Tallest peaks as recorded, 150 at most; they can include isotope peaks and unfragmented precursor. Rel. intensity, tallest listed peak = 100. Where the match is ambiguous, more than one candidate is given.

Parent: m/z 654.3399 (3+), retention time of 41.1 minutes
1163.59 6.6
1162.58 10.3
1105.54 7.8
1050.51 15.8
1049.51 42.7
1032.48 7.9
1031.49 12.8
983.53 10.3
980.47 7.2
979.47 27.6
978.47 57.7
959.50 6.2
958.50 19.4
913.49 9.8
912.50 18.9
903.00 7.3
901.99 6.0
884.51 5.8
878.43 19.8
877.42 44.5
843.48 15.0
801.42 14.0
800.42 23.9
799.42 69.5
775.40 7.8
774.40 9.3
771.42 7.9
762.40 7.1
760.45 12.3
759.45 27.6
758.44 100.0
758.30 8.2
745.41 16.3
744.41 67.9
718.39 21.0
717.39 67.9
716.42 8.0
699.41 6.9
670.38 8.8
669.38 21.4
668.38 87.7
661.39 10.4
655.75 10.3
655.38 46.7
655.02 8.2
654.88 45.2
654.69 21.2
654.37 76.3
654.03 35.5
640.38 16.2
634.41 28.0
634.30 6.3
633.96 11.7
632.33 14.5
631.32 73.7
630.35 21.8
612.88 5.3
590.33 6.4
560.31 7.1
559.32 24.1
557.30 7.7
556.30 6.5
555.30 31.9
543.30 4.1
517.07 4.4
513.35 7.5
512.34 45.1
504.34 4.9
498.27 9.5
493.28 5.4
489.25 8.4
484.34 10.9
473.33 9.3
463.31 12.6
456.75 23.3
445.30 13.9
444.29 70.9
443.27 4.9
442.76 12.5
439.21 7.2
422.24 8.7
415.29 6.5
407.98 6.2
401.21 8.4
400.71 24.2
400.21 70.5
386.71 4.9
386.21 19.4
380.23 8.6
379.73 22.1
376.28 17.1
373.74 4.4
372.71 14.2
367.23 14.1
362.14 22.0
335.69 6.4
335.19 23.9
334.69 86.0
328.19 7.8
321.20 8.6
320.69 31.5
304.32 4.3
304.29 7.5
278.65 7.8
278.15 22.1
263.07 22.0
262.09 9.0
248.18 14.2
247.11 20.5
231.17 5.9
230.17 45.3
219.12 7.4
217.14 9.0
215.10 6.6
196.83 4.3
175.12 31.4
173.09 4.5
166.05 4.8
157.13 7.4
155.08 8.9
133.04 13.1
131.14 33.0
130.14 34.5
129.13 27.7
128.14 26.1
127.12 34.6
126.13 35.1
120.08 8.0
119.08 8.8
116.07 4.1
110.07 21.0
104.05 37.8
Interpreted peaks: 175.12: y1, 444.29: y4, 559.32: y5, 630.35: y6, 717.39: y7, 877.42: y8, 439.21: y8++, 978.47: y9, 1049.51: y10, 1162.58: y11, 367.23: b1, 498.27: b2, 555.30: b3, 278.15: b3++, 668.38: b4, 334.69: b4++, 799.42: b5, 400.21: b5++, 912.50: b6, 456.75: b6++, 983.53: b7, 1031.49: y10-H2O, 640.38: a4, 771.42: a5, 884.51: a6, 155.08: int(AT-H2O), 173.09: int(AT), 262.09: int(TC[+57.0215]), 104.05: imm. M, 110.07: imm. H, 133.04: imm. C(cam), 230.17: intact tag, 126.13: reporter, 127.12: reporter, 128.14: reporter, 129.13: reporter, 130.14: reporter, 131.14: reporter, 231.17: intact tag isotope, 278.65: b3++ isotope, 335.19: b4++ isotope, 400.71: b5++ isotope, 445.30: y4 isotope, 556.30: b3 isotope, 669.38: b4 isotope, 670.38: b4 2nd isotope, 718.39: y7 isotope, 800.42: b5 isotope, 801.42: b5 2nd isotope, 878.43: y8 isotope, 979.47: y9 isotope, 980.47: y9 2nd isotope, 1032.48: y10-H2O isotope, 1050.51: y10 isotope, 1163.59: y11 isotope
Top hit: [+229.1629]-HMGLMLATC[+57.0215]SADGIVR (prob. 0.99)
PTMs: a TMT 6/10/11-plex tag on the N-terminus and carbamidomethylation on C9
Monoisotopic mass: 1959.9895 Da
Precursor error: +4.2 ppm
Explained intensity: 54%
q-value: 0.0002
Measured neutral mass: 1959.998 Da

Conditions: Material from Rattus norvegicus was analysed. Experimental condition: material: adenohypophysis; multiplexed conditions: negative control and GnRH (gonadorelin) treated. Enzyme: trypsin. Tandem mass spectra were obtained on Q Exactive HF by means of HCD fragmentation.